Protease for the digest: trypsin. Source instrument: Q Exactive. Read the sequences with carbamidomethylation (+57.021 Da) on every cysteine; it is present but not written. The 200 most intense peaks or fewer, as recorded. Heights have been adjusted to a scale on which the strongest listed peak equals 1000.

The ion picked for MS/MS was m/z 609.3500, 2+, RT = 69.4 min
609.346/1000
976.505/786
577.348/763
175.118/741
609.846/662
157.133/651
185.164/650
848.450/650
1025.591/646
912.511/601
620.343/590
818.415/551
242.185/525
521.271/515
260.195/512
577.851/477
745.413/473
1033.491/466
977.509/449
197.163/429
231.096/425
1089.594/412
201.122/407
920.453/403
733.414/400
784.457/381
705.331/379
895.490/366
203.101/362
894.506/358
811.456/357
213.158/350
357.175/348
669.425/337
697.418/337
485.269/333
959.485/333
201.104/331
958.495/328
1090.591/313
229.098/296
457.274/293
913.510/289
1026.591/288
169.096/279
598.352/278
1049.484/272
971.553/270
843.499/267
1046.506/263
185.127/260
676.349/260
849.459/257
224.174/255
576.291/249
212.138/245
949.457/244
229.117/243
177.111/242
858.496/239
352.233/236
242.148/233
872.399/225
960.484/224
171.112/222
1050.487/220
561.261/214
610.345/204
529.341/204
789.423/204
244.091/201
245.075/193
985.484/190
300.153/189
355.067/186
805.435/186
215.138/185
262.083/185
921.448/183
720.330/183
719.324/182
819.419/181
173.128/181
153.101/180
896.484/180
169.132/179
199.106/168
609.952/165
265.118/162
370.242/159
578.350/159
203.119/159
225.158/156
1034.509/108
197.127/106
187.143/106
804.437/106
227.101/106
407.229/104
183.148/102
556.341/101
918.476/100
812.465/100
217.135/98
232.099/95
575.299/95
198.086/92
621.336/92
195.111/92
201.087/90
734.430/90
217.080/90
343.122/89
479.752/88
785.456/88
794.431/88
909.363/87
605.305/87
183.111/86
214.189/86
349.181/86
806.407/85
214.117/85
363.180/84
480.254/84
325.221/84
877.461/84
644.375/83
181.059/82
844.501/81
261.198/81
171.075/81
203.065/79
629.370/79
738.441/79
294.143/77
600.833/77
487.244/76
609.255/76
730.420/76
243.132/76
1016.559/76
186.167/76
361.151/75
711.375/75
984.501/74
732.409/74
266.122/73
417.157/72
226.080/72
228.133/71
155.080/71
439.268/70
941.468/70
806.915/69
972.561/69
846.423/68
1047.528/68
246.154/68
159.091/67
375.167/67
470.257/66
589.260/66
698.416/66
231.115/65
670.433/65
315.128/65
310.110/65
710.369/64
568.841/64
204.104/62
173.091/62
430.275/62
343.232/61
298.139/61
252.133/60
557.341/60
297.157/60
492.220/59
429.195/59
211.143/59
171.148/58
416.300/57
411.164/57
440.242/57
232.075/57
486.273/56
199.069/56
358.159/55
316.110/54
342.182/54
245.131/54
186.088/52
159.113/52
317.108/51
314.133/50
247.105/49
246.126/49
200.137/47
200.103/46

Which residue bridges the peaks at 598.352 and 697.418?
A residue mass of 99.068, that of valine (V), matches the observed gap of 99.066.

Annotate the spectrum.
214.117 internal VGG; 214.189 a2; 224.174 b2-H2O; 225.158 b2-NH3; 242.185 b2; 260.195 y2; 261.198 y2 isotope; 262.083 internal GGM[+15.9949]; 343.232 y3-CH4SO; 357.175 internal DLQ; 361.151 internal VGGM[+15.9949]; 375.167 internal GGM[+15.9949]L; 407.229 y3; 457.274 y5-CH4SO; 470.257 internal LDLQ; 479.752 b9^2; 480.254 b9^2 isotope; 521.271 y5; 556.341 y6-CH4SO; 557.341 y6-CH4SO isotope; 577.348 precursor-CH4SO^2; 577.851 precursor-CH4SO^2 isotope; 578.350 precursor-CH4SO^2 2nd isotope; 598.352 b5; 600.833 precursor-NH3^2; 609.346 precursor^2; 609.846 precursor^2 isotope; 610.345 precursor^2 2nd isotope; 620.343 y6; 669.425 a6; 670.433 a6 isotope; 697.418 b6; 698.416 b6 isotope; 794.431 b8-NH3; 811.456 b8; 812.465 b8 isotope; 912.511 y9-CH4SO; 913.510 y9-CH4SO isotope; 941.468 b9-NH3; 958.495 b9; 959.485 y9-NH3; 960.484 y9-NH3 isotope; 976.505 y9; 977.509 y9 isotope; 1025.591 y10-CH4SO; 1026.591 y10-CH4SO isotope; 1089.594 y10; 1090.591 y10 isotope

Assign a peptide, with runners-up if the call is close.
KLDLQVGGM[+15.9949]LK - fairly confident

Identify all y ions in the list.
y2, y3, y5, y6, y9 and y10.

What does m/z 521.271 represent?
m/z 521.271 corresponds to y5, i.e. the last 5 residues (GGMLK), charge 1+.